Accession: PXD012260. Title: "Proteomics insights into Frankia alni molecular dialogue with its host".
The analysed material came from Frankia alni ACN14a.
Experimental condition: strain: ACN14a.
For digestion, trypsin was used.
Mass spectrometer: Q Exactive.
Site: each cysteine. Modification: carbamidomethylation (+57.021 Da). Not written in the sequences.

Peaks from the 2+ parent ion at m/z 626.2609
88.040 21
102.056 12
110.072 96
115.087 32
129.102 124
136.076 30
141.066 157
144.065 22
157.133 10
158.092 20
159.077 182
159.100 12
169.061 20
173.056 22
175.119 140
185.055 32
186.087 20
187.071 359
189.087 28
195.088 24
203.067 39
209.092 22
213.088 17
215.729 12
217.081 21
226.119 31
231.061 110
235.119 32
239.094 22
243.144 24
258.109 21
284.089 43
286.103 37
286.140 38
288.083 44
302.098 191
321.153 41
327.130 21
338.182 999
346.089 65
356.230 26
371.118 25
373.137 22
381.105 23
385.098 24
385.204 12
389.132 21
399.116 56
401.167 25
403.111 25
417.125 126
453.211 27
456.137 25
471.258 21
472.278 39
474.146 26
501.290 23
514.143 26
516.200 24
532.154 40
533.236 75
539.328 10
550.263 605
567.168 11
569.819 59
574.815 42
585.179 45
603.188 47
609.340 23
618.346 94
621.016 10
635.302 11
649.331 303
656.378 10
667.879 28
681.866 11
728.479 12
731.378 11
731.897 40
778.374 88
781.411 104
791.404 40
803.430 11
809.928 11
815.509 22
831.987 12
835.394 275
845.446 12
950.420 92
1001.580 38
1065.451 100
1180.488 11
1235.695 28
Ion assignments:
mz,ion
175.119,y1 +R
338.182,y2 +Y
453.211,y3 +D
550.263,y4 +P
649.331,y5 +V
778.374,y6 +E
835.394,y7 +G
950.420,y8 +D
1065.451,y9 +D
187.071,b2 +AD
302.098,b3 +D
417.125,b4 +D
474.146,b5 +G
603.188,b6 +E
158.092,y1-NH3
321.153,y2-NH3
169.061,b2-H2O
284.089,b3-H2O
399.116,b4-H2O
456.137,b5-H2O
585.179,b6-H2O
159.077,a2
389.132,a4
173.056,DG internal
203.067,DD-CO internal
213.088,PD internal
231.061,DD internal
286.140,GEV internal
288.083,DDG internal
346.089,DDD internal
401.167,DGEV internal
403.111,DDDG internal
88.040,imm D
102.056,imm E
136.076,imm Y
Possible identities:
#1 ADDDGEVPDYR - 99%
Modifications: none
Formula: C51H74N14O23
Precursor error: +1.7 ppm
Explained intensity: 70%
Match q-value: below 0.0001
Protein match: Beta sliding clamp (dnaN, Q0RUQ2)
Protein positions: 393-403
Taxon: Frankia alni
Observed mass: 1250.507 Da
Order not fixed by the main ion series: A1-D2